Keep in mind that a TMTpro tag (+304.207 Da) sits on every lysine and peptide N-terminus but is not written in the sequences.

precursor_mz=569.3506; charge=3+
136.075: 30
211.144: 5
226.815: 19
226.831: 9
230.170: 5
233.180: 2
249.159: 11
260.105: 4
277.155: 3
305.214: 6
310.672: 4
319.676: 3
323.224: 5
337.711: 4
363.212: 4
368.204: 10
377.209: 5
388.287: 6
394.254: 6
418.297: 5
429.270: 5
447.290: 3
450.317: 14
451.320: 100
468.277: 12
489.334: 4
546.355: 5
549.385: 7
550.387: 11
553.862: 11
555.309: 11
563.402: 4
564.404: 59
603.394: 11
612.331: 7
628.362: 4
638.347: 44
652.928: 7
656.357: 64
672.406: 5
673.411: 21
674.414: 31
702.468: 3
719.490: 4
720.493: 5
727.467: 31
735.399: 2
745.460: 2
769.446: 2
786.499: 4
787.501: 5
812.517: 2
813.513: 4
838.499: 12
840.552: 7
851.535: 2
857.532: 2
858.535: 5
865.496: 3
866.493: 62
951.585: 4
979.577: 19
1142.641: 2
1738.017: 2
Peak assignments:
y1 +K: 451.320
y2 +L: 564.404
y3 +Y: 727.467
y4 +L: 840.552
b1 +Y: 468.277
b2 +S: 555.309
b3 +T: 656.357
b5 +PL: 866.493
b6 +L: 979.577
b7 +Y: 1142.641
b3-H2O: 638.347
b4-H2O: 735.399
a3: 628.362
a5: 838.499
a6: 951.585
int PL: 211.144
int LY-CO: 249.159
int LY: 277.155
imm Y: 136.075
tag ion: 305.214
Candidate peptides:
1. YSTPLLYLK	0.99
Calculated monoisotopic mass: 1705.0311 Da
Precursor mass error: -0.7 ppm
Bond coverage: 7 of 8
Precursor neutral mass: 1705.030 Da

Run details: Digestion of the proteins employed trypsin. Spectrometer: Orbitrap Fusion Lumos.